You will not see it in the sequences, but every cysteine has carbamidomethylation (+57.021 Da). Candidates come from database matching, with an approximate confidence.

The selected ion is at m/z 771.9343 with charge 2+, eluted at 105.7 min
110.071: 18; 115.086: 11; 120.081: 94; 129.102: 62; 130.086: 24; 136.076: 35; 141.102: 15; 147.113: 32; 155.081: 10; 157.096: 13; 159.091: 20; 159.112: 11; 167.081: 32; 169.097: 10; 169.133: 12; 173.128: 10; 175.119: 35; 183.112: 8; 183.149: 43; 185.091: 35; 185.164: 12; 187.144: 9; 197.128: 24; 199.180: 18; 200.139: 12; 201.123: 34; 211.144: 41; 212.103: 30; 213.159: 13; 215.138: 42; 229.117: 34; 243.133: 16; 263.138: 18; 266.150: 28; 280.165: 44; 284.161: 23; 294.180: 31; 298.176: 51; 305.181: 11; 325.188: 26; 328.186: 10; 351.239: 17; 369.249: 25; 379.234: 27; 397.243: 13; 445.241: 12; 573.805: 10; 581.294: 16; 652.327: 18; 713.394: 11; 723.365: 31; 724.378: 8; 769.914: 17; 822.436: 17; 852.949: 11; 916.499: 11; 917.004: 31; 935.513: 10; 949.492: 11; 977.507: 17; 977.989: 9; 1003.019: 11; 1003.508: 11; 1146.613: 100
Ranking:
- LPSVPNLVAAFESAK 0.90
Calculated monoisotopic mass: 1541.8453 Da | Error: +5.6 ppm | Backbone bonds with an ion: 10 of 14 | Order taken from the database: L1-P2, P5-N6, F11-E12, S13-A14
Ions assigned: y1 (147.113), y3 (305.181), y5 (581.294), y6 (652.327), y7 (723.365), y8 (822.436), y9 (935.513), y11 (1146.613), y11^2+ (573.805), b2 (211.144), b3 (298.176), b4 (397.243), y1-H2O (129.102), y1-NH3 (130.086), y2-H2O (200.139), y2-NH3 (201.123), b3-H2O (280.165), b4-H2O (379.234), a2 (183.149), a4 (369.249), int PS-CO (157.096), int PS-H2O (167.081), int VP-CO (169.133), int PS (185.091), int LV-CO (185.164), int VP (197.128), int PN (212.103), int LV (213.159), int PSV-H2O (266.150), int PSV (284.161), int PNL (325.188), immonium F (120.081)

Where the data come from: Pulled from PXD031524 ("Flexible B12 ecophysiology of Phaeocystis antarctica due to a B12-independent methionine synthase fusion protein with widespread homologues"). The sample comes from Phaeocystis antarctica. Protein digestion was performed with trypsin. The mass spectrometer was Q Exactive.